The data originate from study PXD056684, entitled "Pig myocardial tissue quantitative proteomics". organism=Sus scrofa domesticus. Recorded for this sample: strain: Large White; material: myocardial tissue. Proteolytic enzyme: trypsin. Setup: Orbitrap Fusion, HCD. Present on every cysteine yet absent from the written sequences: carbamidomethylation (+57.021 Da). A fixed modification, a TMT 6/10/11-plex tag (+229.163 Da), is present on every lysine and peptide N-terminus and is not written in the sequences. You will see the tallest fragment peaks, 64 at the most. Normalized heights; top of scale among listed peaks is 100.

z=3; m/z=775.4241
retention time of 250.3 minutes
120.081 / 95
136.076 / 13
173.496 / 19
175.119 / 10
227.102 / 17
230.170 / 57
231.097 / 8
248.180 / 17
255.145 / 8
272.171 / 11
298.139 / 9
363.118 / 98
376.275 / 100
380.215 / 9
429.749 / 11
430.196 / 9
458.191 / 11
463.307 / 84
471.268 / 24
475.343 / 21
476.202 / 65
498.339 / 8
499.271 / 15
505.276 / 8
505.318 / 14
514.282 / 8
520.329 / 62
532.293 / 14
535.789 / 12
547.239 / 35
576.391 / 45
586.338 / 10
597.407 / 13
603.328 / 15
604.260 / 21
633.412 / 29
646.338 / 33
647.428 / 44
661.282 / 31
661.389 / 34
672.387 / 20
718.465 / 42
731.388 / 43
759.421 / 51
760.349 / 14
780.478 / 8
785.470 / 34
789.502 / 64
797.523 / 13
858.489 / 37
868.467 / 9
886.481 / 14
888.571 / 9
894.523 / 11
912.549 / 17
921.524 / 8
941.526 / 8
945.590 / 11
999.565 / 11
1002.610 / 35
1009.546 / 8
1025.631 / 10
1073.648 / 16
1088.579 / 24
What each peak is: 120.081 [imm. F], 230.170 [cleaved tag], 376.275 [y1], 463.307 [y2], 499.271 [b3], 520.329 [y3], 633.412 [y4], 646.338 [b4], 759.421 [b5], 780.478 [y5], 858.489 [b6], 894.523 [y7], 941.526 [b7-H2O], 1088.579 [b8]
Peptide matches: {"GPDFLVTEVENGGFLGSK": "99%"}
PTMs: only the fixed ones | Mass error: +1.7 ppm | Explained intensity: 37% | Cleavages seen: 11 of 17 | Taxon: Sus scrofa | Measured neutral mass: 2323.250 Da | Order not fixed by the main ion series: G1-D3, T7-E8, V9-N11